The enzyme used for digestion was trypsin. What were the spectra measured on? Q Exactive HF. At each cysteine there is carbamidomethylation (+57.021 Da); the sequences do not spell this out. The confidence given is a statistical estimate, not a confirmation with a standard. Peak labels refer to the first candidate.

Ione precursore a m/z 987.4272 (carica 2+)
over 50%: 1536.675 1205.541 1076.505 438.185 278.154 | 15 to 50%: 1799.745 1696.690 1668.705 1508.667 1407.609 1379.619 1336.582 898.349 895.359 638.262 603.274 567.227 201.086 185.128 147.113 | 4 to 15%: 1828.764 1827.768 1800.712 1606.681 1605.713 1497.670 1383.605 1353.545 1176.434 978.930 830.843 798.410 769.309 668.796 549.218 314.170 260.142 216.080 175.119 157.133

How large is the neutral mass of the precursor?
1972.840 Da, i.e. (m/z − 1.00728) × 2.

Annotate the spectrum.
mz,ion
147.113,y1+ +K
278.154,y2+ +M
438.185,y3+ +C
567.227,y4+ +E
638.262,y5+ +A
769.309,y6+ +M
898.349,y7+ +E
1176.434,y9+ +YD
830.843,y13++
895.359,y14++ +E
185.128,b2+ +LA
314.170,b3+ +E
798.410,b7+
1076.505,b9+ +YD
1205.541,b10+ +E
603.274,b10++
1336.582,b11+ +M
668.796,b11++
1407.609,b12+ +A
1536.675,b13+ +E
1696.690,b14+ +C
260.142,y2-H2O+
549.218,y4-H2O+
157.133,a2+
1379.619,a12+
1508.667,a13+
1668.705,a14+
201.086,int. AE

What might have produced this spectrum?
LAEQAERYDEMAECMK
Conf.: 0.99

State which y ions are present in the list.
y1, y2, y3, y4, y5, y6, y7, y9, y13 and y14.